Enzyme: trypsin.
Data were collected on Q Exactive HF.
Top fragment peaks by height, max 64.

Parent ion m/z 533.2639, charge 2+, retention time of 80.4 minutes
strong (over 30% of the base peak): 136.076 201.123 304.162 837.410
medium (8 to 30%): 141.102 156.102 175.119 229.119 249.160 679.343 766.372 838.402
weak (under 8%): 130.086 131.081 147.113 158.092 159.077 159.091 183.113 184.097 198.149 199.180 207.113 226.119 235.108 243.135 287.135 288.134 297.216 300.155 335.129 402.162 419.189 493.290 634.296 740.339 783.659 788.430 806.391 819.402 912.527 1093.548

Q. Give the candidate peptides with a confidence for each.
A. DIASFLDER, probability 0.99

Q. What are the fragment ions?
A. 131.081 is int(AS-CO), 158.092 is y1-NH3+, 159.077 is int(AS), 175.119 is y1+, 201.123 is a2+, 207.113 is int(SF-CO), 229.119 is b2+, 235.108 is int(SF), 287.135 is y2-NH3+, 300.155 is b3+, 304.162 is y2+, 402.162 is y3-NH3+, 419.189 is y3+, 679.343 is y5+, 766.372 is y6+, 819.402 is y7-H2O+, 837.410 is y7+

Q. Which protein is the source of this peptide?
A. Elongation factor Ts, mitochondrial (EFTS, A0A151TIT2), residues 254 to 262.

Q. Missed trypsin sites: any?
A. No, none.